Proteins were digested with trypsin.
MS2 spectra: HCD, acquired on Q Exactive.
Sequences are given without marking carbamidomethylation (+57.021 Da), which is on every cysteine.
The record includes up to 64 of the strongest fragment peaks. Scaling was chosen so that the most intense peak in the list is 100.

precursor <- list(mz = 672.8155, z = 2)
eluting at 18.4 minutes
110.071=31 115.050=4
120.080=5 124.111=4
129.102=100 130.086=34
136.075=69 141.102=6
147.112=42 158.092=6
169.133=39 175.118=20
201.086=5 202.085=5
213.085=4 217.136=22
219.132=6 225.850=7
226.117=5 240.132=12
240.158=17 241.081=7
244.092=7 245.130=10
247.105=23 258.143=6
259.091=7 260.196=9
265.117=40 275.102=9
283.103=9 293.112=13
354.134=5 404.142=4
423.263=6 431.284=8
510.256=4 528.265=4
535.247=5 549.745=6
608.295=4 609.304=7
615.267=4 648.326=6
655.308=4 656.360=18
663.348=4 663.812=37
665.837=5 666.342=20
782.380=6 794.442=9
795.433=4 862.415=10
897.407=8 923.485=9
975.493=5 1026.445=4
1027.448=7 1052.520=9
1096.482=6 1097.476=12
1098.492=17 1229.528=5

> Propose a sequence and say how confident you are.
1. EYEEKGGEYLK (0.99)

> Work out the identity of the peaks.
129.10 is y1-H2O, 130.09 is y1-NH3, 136.08 is immonium Y, 147.11 is y1, 244.09 is GGE internal, 260.20 is y2, 265.12 is a2, 275.10 is b2-H2O, 293.11 is b2, 404.14 is b3-H2O, 423.26 is y3, 608.30 is y10++, 663.81 is precursor-H2O++, 666.34 is y6, 794.44 is y7, 923.49 is y8, 1052.52 is y9

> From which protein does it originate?
Actin-related protein 5 (ACTR5, Q9H9F9), residues 556 to 566.

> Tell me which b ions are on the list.
b2.

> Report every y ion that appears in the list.
y1, y2, y3, y6, y7, y8, y9 and y10.

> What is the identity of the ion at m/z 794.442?
The peak at m/z 794.442 is the ion y7, which here means the last 7 residues (KGGEYLK), charge 1+.